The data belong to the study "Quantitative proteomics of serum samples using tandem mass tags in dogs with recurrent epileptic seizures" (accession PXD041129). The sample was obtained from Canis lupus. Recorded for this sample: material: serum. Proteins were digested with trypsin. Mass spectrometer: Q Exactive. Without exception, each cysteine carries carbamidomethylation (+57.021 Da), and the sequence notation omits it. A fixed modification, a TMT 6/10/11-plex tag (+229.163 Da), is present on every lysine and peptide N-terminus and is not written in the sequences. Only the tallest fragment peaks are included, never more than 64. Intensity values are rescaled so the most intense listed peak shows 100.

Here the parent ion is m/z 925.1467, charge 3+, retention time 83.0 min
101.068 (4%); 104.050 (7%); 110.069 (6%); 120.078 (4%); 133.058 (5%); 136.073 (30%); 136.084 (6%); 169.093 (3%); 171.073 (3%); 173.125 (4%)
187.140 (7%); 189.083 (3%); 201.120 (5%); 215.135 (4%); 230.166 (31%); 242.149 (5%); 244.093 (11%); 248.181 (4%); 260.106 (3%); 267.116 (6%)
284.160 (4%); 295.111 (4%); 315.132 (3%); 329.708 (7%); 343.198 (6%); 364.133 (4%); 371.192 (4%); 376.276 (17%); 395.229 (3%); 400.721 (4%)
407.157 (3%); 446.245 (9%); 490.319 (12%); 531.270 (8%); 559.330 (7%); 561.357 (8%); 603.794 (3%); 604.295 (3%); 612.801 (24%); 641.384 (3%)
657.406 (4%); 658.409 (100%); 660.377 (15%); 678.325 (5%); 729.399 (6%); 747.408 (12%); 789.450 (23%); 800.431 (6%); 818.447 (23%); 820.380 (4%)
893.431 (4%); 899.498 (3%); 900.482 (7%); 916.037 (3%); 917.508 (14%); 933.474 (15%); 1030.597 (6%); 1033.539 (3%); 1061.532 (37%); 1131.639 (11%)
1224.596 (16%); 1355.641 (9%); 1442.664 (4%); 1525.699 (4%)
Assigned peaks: 242.149: int. IQ, 244.093: int. N[+0.9840]Q, 260.106: int. QM, 267.116: int. YM-CO, 295.111: int. YM, 315.132: int. AN[+0.9840]Q, 329.708: y4++, 343.198: int. TIQ, 376.276: y1, 395.229: y5++, 407.157: int. N[+0.9840]QY, 446.245: b2, 490.319: y2, 559.330: b3, 561.357: y3, 641.384: y4-NH3, 658.409: y4, 660.377: b4, 729.399: b5-H2O, 747.408: b5, 789.450: y5, 800.431: b6-H2O, 818.447: b6, 900.482: y6-NH3, 917.508: y6, 933.474: b7, 1030.597: y7, 1033.539: a8, 1061.532: b8, 1131.639: y8, 1224.596: b9, 1355.641: b10, 1442.664: b11, 1525.699: b12-H2O
What it could be: {"TDLTSAN[+0.9840]QYMSTVTIQMPANK": "secure, 99%"}
Precursor mass error: +3.7 ppm | Share of listed intensity explained: 67% | Bond coverage: 18 of 20 | Protein's organism: Canis lupus | Precursor neutral mass: 2772.418 Da | Residues the ladder does not order: T1-D2, T12-V13